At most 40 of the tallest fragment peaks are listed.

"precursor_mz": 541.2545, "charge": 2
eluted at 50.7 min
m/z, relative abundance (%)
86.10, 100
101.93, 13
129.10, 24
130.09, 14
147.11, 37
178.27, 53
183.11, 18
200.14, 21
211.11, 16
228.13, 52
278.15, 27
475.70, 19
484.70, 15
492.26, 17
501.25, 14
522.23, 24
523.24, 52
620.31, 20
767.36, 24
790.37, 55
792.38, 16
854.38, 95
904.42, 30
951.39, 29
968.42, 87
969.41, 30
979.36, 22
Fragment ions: 147.11 is y1 +K, 278.15 is y2 +M, 492.26 is y4 +DV, 620.31 is y5 +Q, 767.36 is y6 +M(+15.99), 854.38 is y7 +S, 968.42 is y8 +N, 228.13 is b2 +IN, 130.09 is y1-NH3, 904.42 is y8-CH4SO, 951.39 is y8-NH3, 475.70 is y8-H2O++, 211.11 is b2-NH3, 200.14 is a2, 86.10 is imm. L/I
Ranked matches:
  INSM(+15.99)QDVMK (confidence 0.99)
PTMs: oxidation on M4; Calculated monoisotopic mass: 1080.4944 Da; Mass error: +0.1 ppm; Backbone bonds with an ion: 7 of 8; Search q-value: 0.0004; Stretches of unproven order: D6-V7

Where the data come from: Conditions of this sample: organism: Saccharomyces cerevisiae. Protease: trypsin. Ions fragmented via HCD.